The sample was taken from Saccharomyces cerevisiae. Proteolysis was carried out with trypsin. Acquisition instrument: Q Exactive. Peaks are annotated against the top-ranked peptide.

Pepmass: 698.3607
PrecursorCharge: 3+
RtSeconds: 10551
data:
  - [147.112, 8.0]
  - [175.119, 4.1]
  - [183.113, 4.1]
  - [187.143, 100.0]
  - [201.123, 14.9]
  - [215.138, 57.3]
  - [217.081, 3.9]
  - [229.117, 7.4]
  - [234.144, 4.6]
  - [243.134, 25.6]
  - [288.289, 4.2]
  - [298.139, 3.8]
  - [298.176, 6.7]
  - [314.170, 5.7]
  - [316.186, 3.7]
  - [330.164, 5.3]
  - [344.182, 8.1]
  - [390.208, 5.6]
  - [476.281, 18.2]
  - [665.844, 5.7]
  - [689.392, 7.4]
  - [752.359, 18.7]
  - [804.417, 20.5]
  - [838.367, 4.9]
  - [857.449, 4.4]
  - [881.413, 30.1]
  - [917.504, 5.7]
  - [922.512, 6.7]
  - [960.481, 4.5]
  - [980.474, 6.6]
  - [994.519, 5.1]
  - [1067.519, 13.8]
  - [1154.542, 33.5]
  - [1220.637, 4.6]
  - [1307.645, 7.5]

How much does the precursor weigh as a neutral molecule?
Mass (neutral) 2092.060 Da, computed as (m/z − 1.00728) × 3.

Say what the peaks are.
147.112  y1
234.144  y2
476.281  y3
689.392  y5
804.417  y6
917.504  y7
1307.645  y11
215.138  b2
316.186  b3
960.481  b9
298.176  b3-H2O
187.143  a2
201.123  internal EV-CO
217.081  internal ES
229.117  internal EV
243.134  internal LE
330.164  internal DTI
344.182  internal TLE

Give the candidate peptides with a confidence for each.
TITLEVESSDTIDNVK[+114.0429]SK
Assignment confidence: 90%

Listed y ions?
y1, y2, y3, y5, y6, y7 and y11.